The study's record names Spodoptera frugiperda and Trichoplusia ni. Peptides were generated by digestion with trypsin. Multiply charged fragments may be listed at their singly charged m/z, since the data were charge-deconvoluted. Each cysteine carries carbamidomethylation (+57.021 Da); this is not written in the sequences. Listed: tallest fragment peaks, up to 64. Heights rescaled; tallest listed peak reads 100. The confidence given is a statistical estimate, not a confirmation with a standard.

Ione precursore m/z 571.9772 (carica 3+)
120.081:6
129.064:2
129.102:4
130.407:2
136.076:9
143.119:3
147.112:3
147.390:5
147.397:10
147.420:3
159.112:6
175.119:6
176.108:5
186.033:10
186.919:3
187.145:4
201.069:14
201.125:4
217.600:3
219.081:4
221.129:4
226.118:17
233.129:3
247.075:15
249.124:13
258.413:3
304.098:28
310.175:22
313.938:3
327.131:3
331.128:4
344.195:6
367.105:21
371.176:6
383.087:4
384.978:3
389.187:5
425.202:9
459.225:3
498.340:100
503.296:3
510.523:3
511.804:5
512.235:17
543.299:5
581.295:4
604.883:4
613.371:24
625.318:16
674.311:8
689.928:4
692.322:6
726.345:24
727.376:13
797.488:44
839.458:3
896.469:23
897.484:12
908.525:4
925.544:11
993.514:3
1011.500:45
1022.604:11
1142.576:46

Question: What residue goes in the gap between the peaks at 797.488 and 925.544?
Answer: Gap of 128.056 observed, consistent with residue mass 128.059 for glutamine (Q).

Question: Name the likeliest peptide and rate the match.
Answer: FTISDQPQAIDPLLR, secure, 99%

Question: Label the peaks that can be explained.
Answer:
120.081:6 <Imm-F>
129.064:2 <n/a>
129.102:4 <n/a>
130.407:2 <n/a>
136.076:9 <n/a>
143.119:3 <n/a>
147.112:3 <n/a>
147.390:5 <n/a>
147.397:10 <n/a>
147.420:3 <n/a>
159.112:6 <n/a>
175.119:6 <y1>
176.108:5 <n/a>
186.033:10 <n/a>
186.919:3 <n/a>
187.145:4 <n/a>
201.069:14 <n/a>
201.125:4 <n/a>
217.600:3 <n/a>
219.081:4 <n/a>
221.129:4 <a2>
226.118:17 <n/a>
233.129:3 <n/a>
247.075:15 <n/a>
249.124:13 <b2>
258.413:3 <n/a>
304.098:28 <n/a>
310.175:22 <n/a>
313.938:3 <n/a>
327.131:3 <n/a>
331.128:4 <n/a>
344.195:6 <b3-H2O>
367.105:21 <n/a>
371.176:6 <n/a>
383.087:4 <n/a>
384.978:3 <n/a>
389.187:5 <n/a>
425.202:9 <n/a>
459.225:3 <n/a>
498.340:100 <y4>
503.296:3 <y9-NH3^2>
510.523:3 <n/a>
511.804:5 <y9^2>
512.235:17 <n/a>
543.299:5 <n/a>
581.295:4 <n/a>
604.883:4 <n/a>
613.371:24 <y5>
625.318:16 <n/a>
674.311:8 <b6-H2O>
689.928:4 <n/a>
692.322:6 <b6>
726.345:24 <n/a>
727.376:13 <n/a>
797.488:44 <y7>
839.458:3 <n/a>
896.469:23 <n/a>
897.484:12 <n/a>
908.525:4 <y8-NH3>
925.544:11 <y8>
993.514:3 <n/a>
1011.500:45 <n/a>
1022.604:11 <y9>
1142.576:46 <n/a>

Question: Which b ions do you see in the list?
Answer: b2 and b6.